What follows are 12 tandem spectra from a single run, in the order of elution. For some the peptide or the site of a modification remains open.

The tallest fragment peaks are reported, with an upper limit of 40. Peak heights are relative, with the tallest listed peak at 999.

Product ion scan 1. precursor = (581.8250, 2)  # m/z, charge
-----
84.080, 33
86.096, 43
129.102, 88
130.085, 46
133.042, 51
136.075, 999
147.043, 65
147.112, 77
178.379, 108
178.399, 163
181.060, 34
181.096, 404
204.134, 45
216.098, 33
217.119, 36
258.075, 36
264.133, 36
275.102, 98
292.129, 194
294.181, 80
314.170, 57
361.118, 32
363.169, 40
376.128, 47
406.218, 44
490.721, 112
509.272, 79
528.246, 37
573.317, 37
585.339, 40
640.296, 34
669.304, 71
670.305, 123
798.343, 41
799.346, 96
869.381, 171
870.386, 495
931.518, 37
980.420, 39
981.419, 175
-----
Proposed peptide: RIESVLSSSGK
Confidence: 65%
Annotation: y1 at 147.112, y2 at 204.134, b5 at 585.339, y1-18 at 129.102, y1-17 at 130.085, prec-17^2 at 573.317, Imm-K-17 at 84.080, Imm-L/I at 86.096

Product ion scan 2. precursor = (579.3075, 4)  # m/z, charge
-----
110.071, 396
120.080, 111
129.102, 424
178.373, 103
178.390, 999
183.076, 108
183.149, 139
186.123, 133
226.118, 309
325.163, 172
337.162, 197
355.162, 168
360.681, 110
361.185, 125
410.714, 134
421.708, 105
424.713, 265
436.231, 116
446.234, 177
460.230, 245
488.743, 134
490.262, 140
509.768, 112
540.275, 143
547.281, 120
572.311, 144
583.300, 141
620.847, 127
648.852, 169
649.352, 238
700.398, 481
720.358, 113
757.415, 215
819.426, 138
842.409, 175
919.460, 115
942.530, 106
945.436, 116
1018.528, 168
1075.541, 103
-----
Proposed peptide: AQHVFQHAVPQEGK(+57.02)PITNQK
Confidence: 30%
Next best: AQHVFQHAVPQE(+57.02)GKPITNQK - 5%
The fragments leave the site open.
Annotation (best match): y4 at 490.262, y6 at 700.398, y8 at 942.530, y11^2 at 648.852, b3 at 337.162, b4 at 436.231, b5 at 583.300, b7^2 at 424.713, b8 at 919.460, b8^2 at 460.230, b9 at 1018.528, b9^2 at 509.768, y1-18 at 129.102, b2-17 at 183.076, b19-18^2 at 1075.541, internal-PQE at 355.162, Imm-H at 110.071, Imm-F at 120.080, y11^2 13C at 649.352

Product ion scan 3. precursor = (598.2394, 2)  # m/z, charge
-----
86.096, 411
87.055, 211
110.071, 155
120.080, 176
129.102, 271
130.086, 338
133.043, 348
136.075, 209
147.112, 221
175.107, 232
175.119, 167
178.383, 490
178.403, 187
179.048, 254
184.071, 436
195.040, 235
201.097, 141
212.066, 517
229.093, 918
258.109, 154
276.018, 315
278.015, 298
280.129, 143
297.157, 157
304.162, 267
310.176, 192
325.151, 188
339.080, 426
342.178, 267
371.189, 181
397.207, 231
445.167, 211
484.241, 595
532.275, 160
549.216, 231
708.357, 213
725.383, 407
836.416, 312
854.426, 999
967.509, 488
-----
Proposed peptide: TTC(+57.02)FHPIC(+57.02)C(+57.02)
Confidence: 55%
Annotation: y1 at 179.048, y2 at 339.080, y4 at 549.216, a2 at 175.107, Imm-L/I at 86.096, Imm-H at 110.071, Imm-F at 120.080, Imm-C(cam) at 133.043

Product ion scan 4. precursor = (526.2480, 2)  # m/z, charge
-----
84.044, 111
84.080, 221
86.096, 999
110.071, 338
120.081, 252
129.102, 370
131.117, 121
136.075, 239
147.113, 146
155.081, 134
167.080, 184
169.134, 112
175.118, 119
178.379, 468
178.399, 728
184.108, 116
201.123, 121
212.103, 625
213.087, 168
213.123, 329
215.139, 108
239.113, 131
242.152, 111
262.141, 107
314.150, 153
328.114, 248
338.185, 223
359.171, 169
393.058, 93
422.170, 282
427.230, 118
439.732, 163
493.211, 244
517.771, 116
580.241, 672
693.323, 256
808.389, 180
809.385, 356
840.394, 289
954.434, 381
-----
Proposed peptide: PNFLSAC(+57.02)DK
Confidence: 99%
Annotation: y1 at 147.113, y2 at 262.141, y3 at 422.170, y4 at 493.211, y5 at 580.241, y6 at 693.323, y7 at 840.394, y8 at 954.434, b2 at 212.103, b3 at 359.171, y1-18 at 129.102, a2 at 184.108, internal-LS at 201.123, Imm-K-17 at 84.080, Imm-L/I at 86.096, Imm-F at 120.081

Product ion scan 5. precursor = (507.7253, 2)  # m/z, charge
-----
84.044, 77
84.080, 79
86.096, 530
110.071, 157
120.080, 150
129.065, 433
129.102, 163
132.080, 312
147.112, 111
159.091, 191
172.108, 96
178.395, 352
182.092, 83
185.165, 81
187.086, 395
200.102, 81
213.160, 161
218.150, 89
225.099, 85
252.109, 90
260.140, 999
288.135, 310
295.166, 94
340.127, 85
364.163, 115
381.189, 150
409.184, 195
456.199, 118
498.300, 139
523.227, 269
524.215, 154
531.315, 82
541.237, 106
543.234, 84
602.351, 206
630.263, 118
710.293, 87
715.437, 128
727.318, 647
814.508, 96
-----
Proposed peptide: TWPSSHNW
Confidence: 98%
Annotation: y3 at 456.199, y4 at 543.234, y5 at 630.263, y6 at 727.318, y6^2 at 364.163, b2 at 288.135, y1-18 at 187.086, y6-17 at 710.293, b5-18 at 541.237, a2 at 260.140, internal-PSSH at 409.184, internal-PSSHN at 523.227, Imm-H at 110.071, Imm-W at 159.091

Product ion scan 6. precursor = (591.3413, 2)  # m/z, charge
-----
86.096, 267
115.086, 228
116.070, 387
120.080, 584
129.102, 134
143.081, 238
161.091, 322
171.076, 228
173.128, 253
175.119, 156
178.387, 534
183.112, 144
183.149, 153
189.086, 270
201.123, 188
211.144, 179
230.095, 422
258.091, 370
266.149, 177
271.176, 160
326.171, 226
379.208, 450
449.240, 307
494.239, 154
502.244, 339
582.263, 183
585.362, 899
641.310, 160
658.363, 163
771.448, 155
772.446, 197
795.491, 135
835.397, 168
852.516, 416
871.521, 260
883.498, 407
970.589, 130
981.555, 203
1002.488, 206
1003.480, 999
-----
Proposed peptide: VTEGPIPEVLK
Confidence: 85%
Annotation: y5 at 585.362, y7 at 795.491, y8 at 852.516, y9 at 981.555, b2 at 201.123, y1-18 at 129.102, b2-18 at 183.112, a2 at 173.128, internal-PEV at 326.171, Imm-L/I at 86.096

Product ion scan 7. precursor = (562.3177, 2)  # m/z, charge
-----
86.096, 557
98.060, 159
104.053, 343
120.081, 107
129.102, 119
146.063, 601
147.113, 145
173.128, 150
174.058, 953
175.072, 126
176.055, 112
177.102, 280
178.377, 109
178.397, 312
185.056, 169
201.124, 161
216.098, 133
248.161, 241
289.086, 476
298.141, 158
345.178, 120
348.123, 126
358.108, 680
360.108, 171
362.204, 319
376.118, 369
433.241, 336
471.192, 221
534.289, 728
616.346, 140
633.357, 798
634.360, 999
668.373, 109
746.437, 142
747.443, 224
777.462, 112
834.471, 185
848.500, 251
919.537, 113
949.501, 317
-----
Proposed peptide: (+57.02)-FAAFIDKVR
Confidence: 30%
Annotation: y6 at 777.462, y7 at 848.500, y8 at 919.537, b8 at 949.501, a1 at 177.102, Imm-L/I at 86.096, Imm-F at 120.081

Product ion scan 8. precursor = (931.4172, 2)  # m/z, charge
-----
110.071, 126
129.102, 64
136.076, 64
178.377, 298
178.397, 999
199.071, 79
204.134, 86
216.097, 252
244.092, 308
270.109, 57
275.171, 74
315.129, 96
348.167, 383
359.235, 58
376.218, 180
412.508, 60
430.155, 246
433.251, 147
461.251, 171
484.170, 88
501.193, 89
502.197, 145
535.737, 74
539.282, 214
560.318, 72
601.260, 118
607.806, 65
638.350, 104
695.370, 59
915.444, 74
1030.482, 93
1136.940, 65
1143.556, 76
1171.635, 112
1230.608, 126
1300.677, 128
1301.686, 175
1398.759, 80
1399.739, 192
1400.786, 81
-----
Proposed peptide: (+57.02)-GEADAMSLDGGYVYTAGK
Confidence: 60%
Next best: GE(+57.02)ADAMSLDGGYVYTAGK - 15%
The fragments leave the site open.
Annotation (best match): y2 at 204.134, y3 at 275.171, y4 at 376.218, y5 at 539.282, y6 at 638.350, y10 at 1030.482, y11 at 1143.556, y12 at 1230.608, b2 at 244.092, b3 at 315.129, b4 at 430.155, b5 at 501.193, y1-18 at 129.102, a2 at 216.097, Imm-Y at 136.076

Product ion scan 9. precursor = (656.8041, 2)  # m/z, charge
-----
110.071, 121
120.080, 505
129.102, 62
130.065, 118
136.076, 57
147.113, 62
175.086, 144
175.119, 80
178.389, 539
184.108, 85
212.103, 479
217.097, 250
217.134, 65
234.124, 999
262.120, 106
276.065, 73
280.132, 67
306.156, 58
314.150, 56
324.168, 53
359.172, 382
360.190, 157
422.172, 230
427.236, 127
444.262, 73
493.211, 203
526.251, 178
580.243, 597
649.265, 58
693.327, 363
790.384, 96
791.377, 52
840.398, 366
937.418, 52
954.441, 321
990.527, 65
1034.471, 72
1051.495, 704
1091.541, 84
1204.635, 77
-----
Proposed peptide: NFPNFLSAC(+57.02)DK
Confidence: 99%
Annotation: y1 at 147.113, y3 at 422.172, y4 at 493.211, y5 at 580.243, y6 at 693.327, y7 at 840.398, y8 at 954.441, y9 at 1051.495, y9^2 at 526.251, b2 at 262.120, b3 at 359.172, y1-18 at 129.102, y8-17 at 937.418, y9-17 at 1034.471, a2 at 234.124, internal-PN-28 at 184.108, internal-PN at 212.103, internal-C(+57.02)D at 276.065, Imm-F at 120.080

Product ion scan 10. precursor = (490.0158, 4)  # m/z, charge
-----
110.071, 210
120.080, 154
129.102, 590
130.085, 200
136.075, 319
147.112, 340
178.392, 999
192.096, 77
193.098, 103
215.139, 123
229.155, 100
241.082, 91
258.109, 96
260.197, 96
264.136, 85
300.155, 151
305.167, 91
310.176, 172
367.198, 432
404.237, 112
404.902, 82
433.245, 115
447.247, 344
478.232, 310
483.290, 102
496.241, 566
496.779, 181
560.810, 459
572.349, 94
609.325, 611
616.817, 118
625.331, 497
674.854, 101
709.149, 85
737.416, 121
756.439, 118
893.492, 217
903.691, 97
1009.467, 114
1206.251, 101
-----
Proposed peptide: MNHLIDIGVAGFRLDASK
Confidence: 40%
Next best: MNHLIDIGVAGFRIDASK - 40%
These differ only by I and L, which have the same mass.
Annotation (best match): y1 at 147.112, y8 at 893.492, y8^2 at 447.247, y11^2 at 560.810, y13^2 at 674.854, b4 at 496.241, b5 at 609.325, b5^2 at 305.167, y1-18 at 129.102, y1-17 at 130.085, b4-18 at 478.232, internal-LDA at 300.155, Imm-H at 110.071, Imm-F at 120.080

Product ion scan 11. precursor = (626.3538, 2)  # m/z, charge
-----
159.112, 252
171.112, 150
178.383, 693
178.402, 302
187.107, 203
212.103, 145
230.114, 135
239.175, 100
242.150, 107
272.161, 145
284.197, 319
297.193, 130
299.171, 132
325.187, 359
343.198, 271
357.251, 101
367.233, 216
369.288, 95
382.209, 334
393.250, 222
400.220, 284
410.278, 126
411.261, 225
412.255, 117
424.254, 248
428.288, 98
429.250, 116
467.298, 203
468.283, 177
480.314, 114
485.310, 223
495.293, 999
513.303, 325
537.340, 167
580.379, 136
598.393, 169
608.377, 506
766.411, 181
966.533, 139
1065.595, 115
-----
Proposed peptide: SVVTVID(-18.01)VFYK
Confidence: 35%
Annotation: y6 at 766.411, y8 at 966.533, y9 at 1065.595, b2 at 187.107, b5-18 at 468.283, a2 at 159.112

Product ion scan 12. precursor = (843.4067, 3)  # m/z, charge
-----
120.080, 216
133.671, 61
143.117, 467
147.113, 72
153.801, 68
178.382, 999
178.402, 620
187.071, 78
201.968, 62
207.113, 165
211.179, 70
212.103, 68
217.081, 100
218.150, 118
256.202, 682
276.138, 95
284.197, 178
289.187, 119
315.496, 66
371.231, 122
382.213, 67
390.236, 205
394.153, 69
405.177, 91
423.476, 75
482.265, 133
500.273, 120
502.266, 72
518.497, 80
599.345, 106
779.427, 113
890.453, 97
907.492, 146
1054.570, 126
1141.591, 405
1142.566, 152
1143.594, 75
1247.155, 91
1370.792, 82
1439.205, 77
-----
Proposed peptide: (+57.02)-LISEVDSDGDGEISFQEFLTAAK
Confidence: 75%
Annotation: y1 at 147.113, y2 at 218.150, y3 at 289.187, y4 at 390.236, y7 at 779.427, y8 at 907.492, y9 at 1054.570, y10 at 1141.591, b2 at 284.197, b3 at 371.231, b4 at 500.273, b5 at 599.345, y8-17 at 890.453, b4-18 at 482.265, a1 at 143.117, a2 at 256.202, internal-GE at 187.071, internal-SE at 217.081, internal-FQE at 405.177, Imm-F at 120.080

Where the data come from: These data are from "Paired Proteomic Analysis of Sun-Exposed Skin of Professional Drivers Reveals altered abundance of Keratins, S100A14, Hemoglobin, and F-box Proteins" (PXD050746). Sample: Homo sapiens. Sample conditions: material: facial skin (microdermabrasion sample). Cleavage enzyme: trypsin. Spectra were recorded on Orbitrap Fusion Lumos using HCD fragmentation.